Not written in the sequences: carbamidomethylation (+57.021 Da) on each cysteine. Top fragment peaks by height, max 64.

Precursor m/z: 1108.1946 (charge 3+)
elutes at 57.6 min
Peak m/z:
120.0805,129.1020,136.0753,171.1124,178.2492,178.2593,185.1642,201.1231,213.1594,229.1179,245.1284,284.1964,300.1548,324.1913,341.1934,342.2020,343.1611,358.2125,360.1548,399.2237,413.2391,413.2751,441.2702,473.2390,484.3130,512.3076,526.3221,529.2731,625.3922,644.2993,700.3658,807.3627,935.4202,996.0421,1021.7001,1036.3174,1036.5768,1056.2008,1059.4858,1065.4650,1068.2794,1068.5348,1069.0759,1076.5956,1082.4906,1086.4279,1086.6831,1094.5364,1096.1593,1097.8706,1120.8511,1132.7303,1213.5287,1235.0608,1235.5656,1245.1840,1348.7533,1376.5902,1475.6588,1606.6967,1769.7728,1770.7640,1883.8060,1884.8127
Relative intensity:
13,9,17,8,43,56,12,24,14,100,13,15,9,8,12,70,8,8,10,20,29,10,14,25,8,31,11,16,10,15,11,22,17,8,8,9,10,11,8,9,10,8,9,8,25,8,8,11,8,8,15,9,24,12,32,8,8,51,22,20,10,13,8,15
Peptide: unknown
Precursor neutral mass: 3321.562 Da

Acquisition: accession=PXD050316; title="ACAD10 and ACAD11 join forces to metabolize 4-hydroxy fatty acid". The material is from Homo sapiens. The sample: material: cell lysate affinity pull-down; extract: anti-HA pull-down. Proteins were proteolysed with trypsin. Instrument used: Orbitrap Fusion Lumos. Fragmentation used: HCD.